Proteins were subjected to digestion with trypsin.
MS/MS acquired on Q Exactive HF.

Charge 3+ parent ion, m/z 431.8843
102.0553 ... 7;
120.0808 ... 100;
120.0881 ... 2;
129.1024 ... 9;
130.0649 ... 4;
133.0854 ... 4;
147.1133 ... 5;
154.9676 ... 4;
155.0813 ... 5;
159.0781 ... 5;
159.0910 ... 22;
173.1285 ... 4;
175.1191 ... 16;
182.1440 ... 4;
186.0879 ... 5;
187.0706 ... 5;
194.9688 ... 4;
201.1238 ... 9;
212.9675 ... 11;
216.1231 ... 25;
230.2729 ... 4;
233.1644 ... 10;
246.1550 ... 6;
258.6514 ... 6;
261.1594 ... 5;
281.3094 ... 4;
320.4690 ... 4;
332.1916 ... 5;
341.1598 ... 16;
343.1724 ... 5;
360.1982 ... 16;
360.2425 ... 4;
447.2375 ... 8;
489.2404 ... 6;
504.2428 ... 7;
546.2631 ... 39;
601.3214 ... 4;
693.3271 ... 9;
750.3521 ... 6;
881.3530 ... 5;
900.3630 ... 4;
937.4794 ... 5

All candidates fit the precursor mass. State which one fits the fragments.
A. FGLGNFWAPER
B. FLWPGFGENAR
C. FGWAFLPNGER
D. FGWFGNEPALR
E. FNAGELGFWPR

Option B: FLWPGFGENAR.

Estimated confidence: 99%
Annotated peaks:
- 120.08: imm(F)
- 546.26: y_5+
- 159.09: imm(W)
- 360.20: y_3+
- 341.16: int. WPG
- 175.12: y_1+
- 233.16: a_2+
- 693.33: y_6+
- 447.24: b_3+
- 102.06: imm(E)
- 489.24: y_4+
- 246.16: y_2+
- 750.35: y_7+
- 261.16: b_2+
- 343.17: y_3-NH3+
- 155.08: int. PG
- 187.07: int. GE
- 159.08: int. GE-CO
- 186.09: int. NA